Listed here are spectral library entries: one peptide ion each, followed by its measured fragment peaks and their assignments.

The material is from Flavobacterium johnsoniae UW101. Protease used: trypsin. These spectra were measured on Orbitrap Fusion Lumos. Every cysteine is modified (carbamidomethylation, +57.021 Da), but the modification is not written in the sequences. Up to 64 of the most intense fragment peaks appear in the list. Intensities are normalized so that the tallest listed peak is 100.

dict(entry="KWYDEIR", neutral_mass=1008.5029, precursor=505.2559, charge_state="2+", ions=[(891.390, 5), (881.406, 100, "y_6"), (864.382, 3, "y_6-NH3"), (847.357, 1), (846.375, 1), (722.304, 2, "b_5"), (695.330, 90, "y_5"), (678.306, 4, "y_5-NH3"), (677.320, 1, "y_5-H2O"), (594.213, 2, "int. WYDE"), (593.266, 1, "b_4"), (532.269, 16, "y_4"), (515.242, 2, "y_4-NH3"), (496.742, 7, "p-NH3(2+)"), (488.206, 3), (487.222, 1), (478.241, 1, "b_3"), (465.173, 2, "int. WYD"), (461.212, 1, "b_3-NH3"), (448.147, 2), (432.695, 2, "y_6-NH3(2+)"), (417.243, 24, "y_3"), (408.138, 4, "int. YDE"), (399.232, 1, "y_3-H2O"), (358.158, 1, "int. DEI"), (350.148, 2, "int. WY"), (331.175, 1), (322.153, 2, "int. WY-CO"), (315.180, 3, "b_2"), (305.127, 1), (298.153, 13, "b_2-NH3"), (297.169, 2, "b_2-H2O"), (288.202, 33, "y_2"), (287.185, 3, "a_2"), (279.096, 2, "int. YD"), (271.175, 3, "y_2-NH3"), (270.159, 8), (247.143, 2), (245.076, 2, "int. DE"), (244.165, 2), (215.137, 1), (199.107, 1), (175.118, 19, "y_1"), (170.059, 7), (169.096, 1), (168.112, 2), (159.091, 15, "W immonium"), (158.091, 4, "y_1-NH3"), (156.112, 1), (151.086, 3), (147.112, 2), (144.080, 2), (139.086, 6), (136.075, 3, "Y immonium"), (130.085, 2), (130.064, 2), (129.101, 54), (120.080, 4), (116.070, 1), (115.086, 2), (112.086, 1, "R-NH3 immonium"), (110.071, 8), (102.091, 1), (101.107, 4, "a_1")])
How sure: firm

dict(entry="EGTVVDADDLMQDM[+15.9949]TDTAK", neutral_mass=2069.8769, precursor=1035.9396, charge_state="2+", ions=[(1620.688, 16, "y_15-CH4SO"), (1585.620, 17, "y_14"), (1521.620, 22, "y_14-CH4SO"), (1406.600, 16, "y_13-CH4SO"), (1399.558, 12, "y_12"), (1335.563, 13, "y_12-CH4SO"), (1220.536, 18, "y_11-CH4SO"), (1169.504, 10, "y_10"), (1105.513, 24, "y_10-CH4SO"), (1087.556, 11), (1083.160, 9), (1057.411, 8), (1056.428, 13, "y_9"), (992.426, 31, "y_9-CH4SO"), (925.388, 27, "y_8"), (921.489, 35), (908.367, 13, "y_8-NH3"), (861.389, 19, "y_8-CH4SO"), (844.363, 21), (843.378, 11), (797.329, 19, "y_7"), (733.331, 38, "y_7-CH4SO"), (682.303, 17, "y_6"), (618.306, 33, "y_6-CH4SO"), (583.269, 8, "b_6-H2O"), (535.270, 26, "y_5"), (530.207, 15), (516.190, 13), (502.214, 9), (488.214, 13, "int. DLMQ"), (484.201, 13), (475.185, 9, "int. DDLM"), (468.243, 11, "b_5-H2O"), (458.260, 9), (440.248, 24), (434.222, 18, "y_4"), (417.124, 20, "int. DADD"), (387.186, 31, "b_4"), (369.175, 100, "b_4-H2O"), (359.190, 32, "a_4"), (351.164, 22), (344.143, 9, "int. DDL"), (342.163, 10), (341.180, 74), (323.170, 64), (319.196, 42, "y_3"), (302.096, 11, "int. DAD"), (288.118, 59, "b_3"), (270.107, 90, "b_3-H2O"), (252.096, 44), (244.092, 14, "int. QD"), (242.112, 14), (240.133, 19), (229.117, 11, "int. DL"), (224.102, 18), (218.149, 15, "y_2"), (215.101, 10, "int. VD"), (201.122, 15, "y_2-NH3"), (199.143, 9, "int. VV"), (187.070, 23, "b_2"), (175.118, 11), (173.127, 22), (171.148, 10, "int. VV-CO"), (169.060, 21, "b_2-H2O")])
How sure: firm

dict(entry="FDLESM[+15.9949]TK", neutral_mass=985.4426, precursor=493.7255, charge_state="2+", ions=[(875.442, 12), (839.376, 22, "y_7"), (821.366, 4, "y_7-H2O"), (818.421, 3), (775.378, 26, "y_7-CH4SO"), (757.368, 4), (724.350, 32, "y_6"), (705.337, 20), (704.334, 2), (660.353, 33, "y_6-CH4SO"), (642.343, 3), (618.307, 4), (611.267, 25, "y_5"), (593.256, 7, "y_5-H2O"), (577.264, 2), (547.269, 16, "y_5-CH4SO"), (529.259, 6), (519.238, 4), (482.225, 30, "y_4"), (476.215, 2), (464.216, 2, "y_4-H2O"), (459.222, 1), (430.223, 2), (429.263, 4), (428.259, 2), (427.181, 1), (418.228, 15, "y_4-CH4SO"), (412.218, 2), (400.216, 2), (395.194, 6, "y_3"), (386.201, 3), (376.185, 2, "b_3"), (358.159, 2, "int. DLE"), (346.105, 2), (336.121, 2, "int. SM[+15.9949]T"), (331.196, 4, "y_3-CH4SO"), (330.180, 2), (312.154, 2), (285.134, 2), (275.170, 2), (268.091, 2), (263.101, 29, "b_2"), (258.144, 2), (248.159, 9, "y_2"), (245.076, 2), (243.133, 5, "int. LE"), (235.107, 31, "a_2"), (235.074, 2, "int. SM[+15.9949]"), (230.149, 3, "y_2-H2O"), (229.117, 4, "int. DL"), (217.096, 24), (215.138, 3, "int. LE-CO"), (201.122, 5, "int. DL-CO"), (191.117, 6), (185.128, 2), (183.112, 1), (175.118, 2), (171.112, 3), (147.112, 7, "y_1"), (143.117, 2), (130.085, 3, "y_1-NH3"), (129.101, 7, "y_1-H2O"), (120.080, 100, "F immonium"), (110.070, 2)])
How sure: firm

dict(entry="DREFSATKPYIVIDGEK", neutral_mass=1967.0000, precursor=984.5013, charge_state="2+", ions=[(1635.825, 25, "b_14"), (1618.798, 6, "b_14-NH3"), (1520.803, 14, "b_13"), (1492.802, 20, "a_13"), (1407.722, 18, "b_12"), (1379.724, 35, "a_12"), (1308.655, 20, "b_11"), (1280.654, 36, "a_11"), (1264.677, 5), (1262.668, 6), (1195.567, 14, "b_10"), (1167.575, 21, "a_10"), (1165.629, 5), (1049.526, 7), (1048.540, 7), (1033.551, 36, "y_9"), (975.997, 21, "p-NH3(2+)"), (975.491, 5, "p-H2O(2+)"), (935.453, 100, "b_8"), (927.489, 11), (918.435, 9, "b_8-NH3"), (917.445, 5, "b_8-H2O"), (891.423, 5), (824.386, 42), (820.429, 12), (818.420, 6, "b_14(2+)"), (807.361, 32, "b_7"), (806.375, 18), (789.349, 9, "b_7-H2O"), (779.365, 7, "a_7"), (773.438, 10, "y_7"), (763.334, 7), (709.362, 7), (706.310, 21, "b_6"), (690.366, 16), (660.353, 33, "y_6"), (654.829, 11, "b_11(2+)"), (640.833, 25), (635.279, 10, "b_5"), (601.367, 6), (598.289, 10, "b_10(2+)"), (584.292, 14), (561.286, 50, "y_5"), (502.298, 7, "int. KPYI"), (473.274, 18, "int. PYIV"), (448.202, 47, "y_4"), (445.277, 6), (430.191, 6, "y_4-H2O"), (415.180, 7, "int. IDGE"), (384.149, 7, "b_3-NH3"), (374.206, 33, "int. PYI"), (333.176, 69, "y_3"), (302.097, 7, "int. DGE"), (286.139, 6, "int. IDG"), (278.148, 7), (276.154, 9, "y_2"), (272.135, 5, "b_2"), (261.122, 54, "int. PY"), (258.143, 10, "y_2-H2O"), (255.107, 10, "b_2-NH3"), (240.133, 7), (233.127, 28, "int. PY-CO"), (213.159, 9, "int. IV"), (185.164, 10, "int. IV-CO")])
How sure: firm

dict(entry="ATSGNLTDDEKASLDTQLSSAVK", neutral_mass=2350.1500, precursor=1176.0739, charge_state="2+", ions=[(1807.871, 19, "y_17"), (1476.776, 31, "y_14"), (1219.647, 78, "y_12"), (1204.535, 21), (1158.540, 100), (1157.542, 54), (1148.602, 34, "y_11"), (1112.632, 34), (971.796, 20), (948.494, 34, "y_9"), (833.465, 57, "y_8"), (669.513, 18), (627.299, 21, "b_7-H2O"), (604.361, 36, "y_6"), (544.270, 32, "b_6"), (495.210, 18), (491.280, 47, "y_5"), (414.158, 25, "b_5-NH3"), (404.247, 42, "y_4"), (348.164, 22), (330.116, 16), (317.217, 27, "y_3"), (312.154, 16), (294.530, 17), (270.144, 19), (260.654, 16), (259.101, 33, "int. SGN"), (254.163, 15), (252.487, 15), (246.180, 31, "y_2"), (242.098, 14), (204.452, 15), (197.531, 16), (178.209, 31), (175.118, 48), (158.091, 21), (156.859, 14)])
How sure: firm